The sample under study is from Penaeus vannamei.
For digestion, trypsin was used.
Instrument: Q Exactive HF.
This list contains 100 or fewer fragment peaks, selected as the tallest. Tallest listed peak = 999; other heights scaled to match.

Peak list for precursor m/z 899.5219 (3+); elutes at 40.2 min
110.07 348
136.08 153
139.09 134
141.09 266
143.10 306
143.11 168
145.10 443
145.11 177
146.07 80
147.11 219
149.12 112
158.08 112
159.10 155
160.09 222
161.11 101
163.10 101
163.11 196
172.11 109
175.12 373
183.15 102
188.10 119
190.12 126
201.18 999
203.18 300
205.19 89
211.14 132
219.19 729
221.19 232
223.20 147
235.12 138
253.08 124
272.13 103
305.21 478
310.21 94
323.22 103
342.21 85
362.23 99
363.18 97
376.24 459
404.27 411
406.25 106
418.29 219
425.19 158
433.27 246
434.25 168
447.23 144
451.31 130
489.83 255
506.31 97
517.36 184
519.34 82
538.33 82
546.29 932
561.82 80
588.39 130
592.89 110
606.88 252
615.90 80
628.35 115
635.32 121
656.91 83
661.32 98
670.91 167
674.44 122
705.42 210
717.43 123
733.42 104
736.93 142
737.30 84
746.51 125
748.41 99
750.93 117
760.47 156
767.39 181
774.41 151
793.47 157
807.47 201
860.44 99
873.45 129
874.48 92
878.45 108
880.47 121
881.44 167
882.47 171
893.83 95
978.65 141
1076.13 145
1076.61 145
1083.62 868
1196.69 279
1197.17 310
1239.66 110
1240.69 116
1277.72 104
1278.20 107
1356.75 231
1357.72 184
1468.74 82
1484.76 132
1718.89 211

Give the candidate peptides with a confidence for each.
- (itraq8)-AGIK(itraq8)PHQC(cam)LPIVLDVGTNR | 99%

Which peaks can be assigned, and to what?
110.07: imm H, 175.12: y1, 272.13: y2-NH3, 310.21: PIV internal, 363.18: PHQ internal, 376.24: b1, 433.27: b2, 447.23: y4, 489.83: b4²⁺, 546.29: y5, 606.88: b6²⁺, 661.32: y6, 670.91: b7²⁺, 750.93: b8²⁺, 774.41: y7, 807.47: b9²⁺, 893.83: prec-NH3³⁺, 978.65: b4, 1076.13: b14²⁺, 1083.62: y10, 1196.69: y11, 1356.75: y12, 1484.76: y13, 1718.89: y15

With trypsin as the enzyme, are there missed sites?
Missed cleavages: none.

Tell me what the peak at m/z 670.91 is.
The ion b7²⁺ accounts for m/z 670.91: the first 7 residues (AGIKPHQ), charge 2+.

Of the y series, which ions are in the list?
y1, y4, y5, y6, y7, y10, y11, y12, y13 and y15.

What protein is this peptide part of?
Malic enzyme (C7M84_009761, A0A423T5V2), residues 236 to 254.